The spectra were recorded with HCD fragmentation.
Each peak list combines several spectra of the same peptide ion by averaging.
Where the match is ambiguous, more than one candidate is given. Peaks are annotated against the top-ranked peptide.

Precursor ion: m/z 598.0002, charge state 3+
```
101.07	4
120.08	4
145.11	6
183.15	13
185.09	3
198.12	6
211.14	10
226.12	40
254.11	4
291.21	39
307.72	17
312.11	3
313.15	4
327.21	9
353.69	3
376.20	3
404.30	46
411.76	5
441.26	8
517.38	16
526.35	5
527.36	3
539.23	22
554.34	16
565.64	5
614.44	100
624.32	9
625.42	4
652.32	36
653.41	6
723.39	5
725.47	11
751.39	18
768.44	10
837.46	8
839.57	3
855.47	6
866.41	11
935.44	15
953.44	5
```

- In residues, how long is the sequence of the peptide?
  Residues: 13.

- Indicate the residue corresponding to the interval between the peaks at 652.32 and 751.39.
  Subtraction gives 99.07, which matches the residue mass of valine (V) (99.07).

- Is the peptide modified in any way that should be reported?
  Yes, report an iTRAQ 4-plex tag on the N-terminus, phosphorylation on S1 and an iTRAQ 4-plex tag on K13.

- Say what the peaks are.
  {"291.21": "y1 +K[iTRAQ4plex]", "404.30": "y2 +L", "517.38": "y3 +L", "614.44": "y4 +P", "307.72": "y4²⁺", "312.11": "b1 +[iTRAQ4plex]-S[Phospho]", "539.23": "b3 +LN", "652.32": "b4 +L", "751.39": "b5 +V", "866.41": "b6 +D", "953.44": "b7 +S", "725.47": "y5-NH3", "411.76": "y6-NH3²⁺", "327.21": "b2-H3PO4", "441.26": "b3-H3PO4", "554.34": "b4-H3PO4", "653.41": "b5-H3PO4", "768.44": "b6-H3PO4", "855.47": "b7-H3PO4", "935.44": "b7-H2O", "624.32": "a4", "723.39": "a5", "183.15": "internal PL-CO", "185.09": "internal SP", "198.12": "internal PQ-CO", "211.14": "internal PL", "226.12": "internal PQ", "313.15": "internal SPQ", "101.07": "imm(Q)", "145.11": "intact tag"}

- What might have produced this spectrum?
  1. [iTRAQ4plex]-S[Phospho]LNLVDSPQPLLK[iTRAQ4plex]: 99%

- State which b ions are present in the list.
  b1, b3, b4, b5, b6 and b7.

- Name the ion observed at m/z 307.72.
  The peak at m/z 307.72 belongs to y4²⁺, i.e. the last 4 residues (PLLK), charge 2+.

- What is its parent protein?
  Phosphorylase b kinase regulatory subunit alpha, liver isoform (Phka2, Q8BWJ3), residues 729 to 741.

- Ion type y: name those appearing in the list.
  y1, y2, y3 and y4.